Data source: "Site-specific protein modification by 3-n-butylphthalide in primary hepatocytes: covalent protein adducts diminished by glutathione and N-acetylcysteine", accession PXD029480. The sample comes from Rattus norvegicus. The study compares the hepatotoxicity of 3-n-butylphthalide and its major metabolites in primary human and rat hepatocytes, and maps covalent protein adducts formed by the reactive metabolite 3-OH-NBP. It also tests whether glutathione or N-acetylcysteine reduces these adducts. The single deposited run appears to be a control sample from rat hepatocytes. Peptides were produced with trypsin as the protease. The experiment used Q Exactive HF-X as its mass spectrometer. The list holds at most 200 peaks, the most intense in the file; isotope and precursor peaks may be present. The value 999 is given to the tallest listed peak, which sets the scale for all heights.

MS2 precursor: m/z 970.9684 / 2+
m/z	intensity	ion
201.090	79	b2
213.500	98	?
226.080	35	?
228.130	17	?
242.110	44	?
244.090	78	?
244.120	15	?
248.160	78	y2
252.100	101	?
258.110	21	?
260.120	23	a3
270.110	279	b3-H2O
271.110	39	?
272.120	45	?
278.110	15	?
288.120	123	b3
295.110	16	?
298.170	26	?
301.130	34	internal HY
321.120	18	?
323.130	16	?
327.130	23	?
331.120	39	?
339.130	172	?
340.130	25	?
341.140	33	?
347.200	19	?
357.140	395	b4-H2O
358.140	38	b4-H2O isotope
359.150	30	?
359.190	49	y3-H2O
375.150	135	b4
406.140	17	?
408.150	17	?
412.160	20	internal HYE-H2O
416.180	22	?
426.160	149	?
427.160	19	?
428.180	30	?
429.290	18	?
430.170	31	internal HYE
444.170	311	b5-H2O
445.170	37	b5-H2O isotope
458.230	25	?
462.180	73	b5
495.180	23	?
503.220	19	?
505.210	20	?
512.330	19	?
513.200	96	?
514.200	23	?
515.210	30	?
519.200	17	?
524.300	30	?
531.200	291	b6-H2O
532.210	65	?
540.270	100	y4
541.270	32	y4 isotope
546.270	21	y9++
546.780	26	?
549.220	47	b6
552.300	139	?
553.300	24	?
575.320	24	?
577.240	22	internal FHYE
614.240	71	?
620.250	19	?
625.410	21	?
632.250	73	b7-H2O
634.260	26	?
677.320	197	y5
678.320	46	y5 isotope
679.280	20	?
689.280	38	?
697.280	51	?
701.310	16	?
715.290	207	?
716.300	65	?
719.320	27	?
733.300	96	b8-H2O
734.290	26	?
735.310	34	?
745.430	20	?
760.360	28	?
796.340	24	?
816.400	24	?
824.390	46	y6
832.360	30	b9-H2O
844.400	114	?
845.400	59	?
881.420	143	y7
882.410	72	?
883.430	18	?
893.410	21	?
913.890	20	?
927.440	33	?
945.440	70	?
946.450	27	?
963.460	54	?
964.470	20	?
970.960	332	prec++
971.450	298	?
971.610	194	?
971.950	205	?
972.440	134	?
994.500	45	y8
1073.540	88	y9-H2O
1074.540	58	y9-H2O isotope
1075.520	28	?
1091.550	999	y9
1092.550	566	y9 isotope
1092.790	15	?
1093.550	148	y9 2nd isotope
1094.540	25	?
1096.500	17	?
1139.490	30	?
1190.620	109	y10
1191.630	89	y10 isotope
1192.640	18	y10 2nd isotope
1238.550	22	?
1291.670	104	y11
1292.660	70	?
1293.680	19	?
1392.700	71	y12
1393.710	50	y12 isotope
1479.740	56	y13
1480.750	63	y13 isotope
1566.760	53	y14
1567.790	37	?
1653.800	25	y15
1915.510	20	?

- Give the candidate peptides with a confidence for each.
  [Acetyl]-ASSSSSTTVPLGFHYETK, probability 0.99

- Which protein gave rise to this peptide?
  Bcl2-like 13 (Bcl2l13, A0A8I6ABQ2), residues 2 to 19 (not unique: other genes encoding it, 1).

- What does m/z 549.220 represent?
  The signal at m/z 549.220 is annotated b6: the first 6 residues (ASSSSS), charge 1+.

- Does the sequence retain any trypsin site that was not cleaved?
  The peptide contains none.